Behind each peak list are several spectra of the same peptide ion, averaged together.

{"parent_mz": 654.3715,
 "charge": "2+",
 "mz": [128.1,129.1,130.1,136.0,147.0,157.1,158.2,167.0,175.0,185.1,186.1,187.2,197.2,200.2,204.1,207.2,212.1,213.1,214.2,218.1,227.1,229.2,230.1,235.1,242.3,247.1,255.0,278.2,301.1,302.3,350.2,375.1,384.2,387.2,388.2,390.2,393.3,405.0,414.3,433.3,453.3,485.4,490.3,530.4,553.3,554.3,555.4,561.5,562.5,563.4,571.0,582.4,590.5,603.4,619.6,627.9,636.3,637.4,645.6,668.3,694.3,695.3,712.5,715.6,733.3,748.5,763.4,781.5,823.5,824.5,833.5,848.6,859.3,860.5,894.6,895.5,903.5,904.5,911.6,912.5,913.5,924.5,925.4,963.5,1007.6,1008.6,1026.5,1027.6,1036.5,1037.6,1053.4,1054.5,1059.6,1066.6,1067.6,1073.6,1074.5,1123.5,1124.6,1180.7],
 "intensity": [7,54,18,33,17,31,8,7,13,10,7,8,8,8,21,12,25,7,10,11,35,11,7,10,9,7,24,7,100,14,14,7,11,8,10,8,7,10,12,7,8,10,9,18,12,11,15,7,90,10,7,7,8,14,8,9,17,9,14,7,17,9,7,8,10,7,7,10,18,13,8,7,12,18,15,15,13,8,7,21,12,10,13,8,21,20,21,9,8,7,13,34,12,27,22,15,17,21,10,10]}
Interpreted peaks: 147.0 = y1 +K; 204.1 = y2 +G; 301.1 = y3 +P; 414.3 = y4 +L; 485.4 = y5 +A; 903.5 = y9; 1066.6 = y10 +Y; 590.5 = y11^2 +L; 242.3 = b2 +KL; 694.3 = b6; 823.5 = b7 +E; 894.6 = b8 +A; 1007.6 = b9 +L; 129.1 = y1-H2O; 187.2 = y2-NH3; 387.2 = b3-H2O; 388.2 = b3-NH3; 530.4 = b5-NH3; 214.2 = a2; 645.6 = parent-H2O^2; 136.0 = imm Y; 695.3 = b6 M+1; 904.5 = y9 M+1; 1067.6 = y10 M+1
Potential peptides:
1. KLYAAFEALPGK	99%
Formula: C63H98N14O16; Calculated monoisotopic mass: 1306.7285 Da; Share of listed intensity explained: 33%; Protein match: Adenylate cyclase (cyaA, P00936); Position in protein: 421-432

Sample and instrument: Species: Escherichia coli. Method used for fragmentation: HCD. Fragments were measured at unit resolution, so match them within 0.5 m/z.